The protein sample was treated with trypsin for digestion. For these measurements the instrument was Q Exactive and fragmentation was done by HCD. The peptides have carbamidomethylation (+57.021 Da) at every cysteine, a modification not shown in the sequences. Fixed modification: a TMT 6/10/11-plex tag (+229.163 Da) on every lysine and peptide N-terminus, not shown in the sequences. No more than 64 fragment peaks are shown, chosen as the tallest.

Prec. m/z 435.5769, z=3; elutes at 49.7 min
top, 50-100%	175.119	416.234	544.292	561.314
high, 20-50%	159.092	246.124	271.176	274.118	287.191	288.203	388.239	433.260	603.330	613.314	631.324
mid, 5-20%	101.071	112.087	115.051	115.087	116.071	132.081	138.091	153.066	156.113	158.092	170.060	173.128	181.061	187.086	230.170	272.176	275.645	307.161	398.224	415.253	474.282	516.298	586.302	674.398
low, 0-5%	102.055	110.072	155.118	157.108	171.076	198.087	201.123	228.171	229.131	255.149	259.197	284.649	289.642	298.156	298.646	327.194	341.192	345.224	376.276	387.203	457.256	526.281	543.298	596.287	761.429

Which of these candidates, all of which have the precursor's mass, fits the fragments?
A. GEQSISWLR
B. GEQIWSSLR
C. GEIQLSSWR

It is A, GEQSISWLR.

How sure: 0.99
Fragment annotation: 175.119 y1 +R, 288.203 y2 +L, 474.282 y3 +W, 561.314 y4 +S, 674.398 y5 +I, 761.429 y6 +S, 287.191 b1 +G, 416.234 b2 +E, 544.292 b3 +Q, 631.324 b4 +S, 157.108 y1-H2O, 158.092 y1-NH3, 271.176 y2-NH3, 457.256 y3-NH3, 229.131 y3-NH3^2, 543.298 y4-H2O, 398.224 b2-H2O, 526.281 b3-H2O, 613.314 b4-H2O, 259.197 a1, 388.239 a2, 516.298 a3, 603.330 a4, 173.128 internal SI-CO, 201.123 internal SI, 246.124 internal SW-CO, 274.118 internal SW, 387.203 internal ISW, 101.071 immonium Q, 102.055 immonium E, 112.087 immonium R-NH3, 159.092 immonium W, 230.170 whole tag